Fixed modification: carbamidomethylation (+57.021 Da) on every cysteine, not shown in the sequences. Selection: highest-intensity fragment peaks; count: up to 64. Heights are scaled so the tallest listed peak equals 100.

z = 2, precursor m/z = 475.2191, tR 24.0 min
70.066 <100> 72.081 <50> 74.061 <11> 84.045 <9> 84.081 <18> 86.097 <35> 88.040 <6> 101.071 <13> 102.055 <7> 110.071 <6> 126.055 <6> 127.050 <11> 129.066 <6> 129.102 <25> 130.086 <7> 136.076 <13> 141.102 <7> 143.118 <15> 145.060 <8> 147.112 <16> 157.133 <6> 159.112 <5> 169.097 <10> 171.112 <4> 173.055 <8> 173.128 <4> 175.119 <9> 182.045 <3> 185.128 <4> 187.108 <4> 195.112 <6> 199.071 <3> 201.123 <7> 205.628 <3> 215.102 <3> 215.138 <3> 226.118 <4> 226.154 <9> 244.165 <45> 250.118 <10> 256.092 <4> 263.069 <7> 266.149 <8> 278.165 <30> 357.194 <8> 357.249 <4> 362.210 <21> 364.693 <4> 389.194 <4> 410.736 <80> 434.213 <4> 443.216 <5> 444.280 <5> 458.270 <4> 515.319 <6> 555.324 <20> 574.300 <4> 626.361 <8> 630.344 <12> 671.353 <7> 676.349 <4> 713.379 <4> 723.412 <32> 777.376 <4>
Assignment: GDM[Oxidation]DASLPK
Certainty: confident, 99%
Elemental formula: C38H64N10O16S
Theoretical neutral mass: 948.4222 Da
Mass error: +1.5 ppm
Intensity explained: 41%
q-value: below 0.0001
Source protein: AHNAK nucleoprotein (AHNAK, A0A671VWS5)
Organism: Sparus aurata
Measured neutral mass: 948.424 Da
Identified fragments: 70.066 Imm-P | 84.081 Imm-K-NH3 | 86.097 Imm-L/I | 88.040 Imm-D | 129.102 y1-H2O | 130.086 y1-NH3 | 145.060 a2 | 147.112 y1 | 173.055 b2 | 226.154 y2-H2O | 244.165 y2 | 256.092 b3-CH4SO | 357.194 y7-CH4SO^2 | 357.249 y3 | 389.194 y7^2 | 443.216 prec-CH4SO^2 | 444.280 y4 | 515.319 y5 | 630.344 y6 | 713.379 y7-CH4SO | 777.376 y7

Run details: The sample under study is from Sparus aurata. Digestion was done with trypsin. Measurements were performed with Q Exactive as the instrument.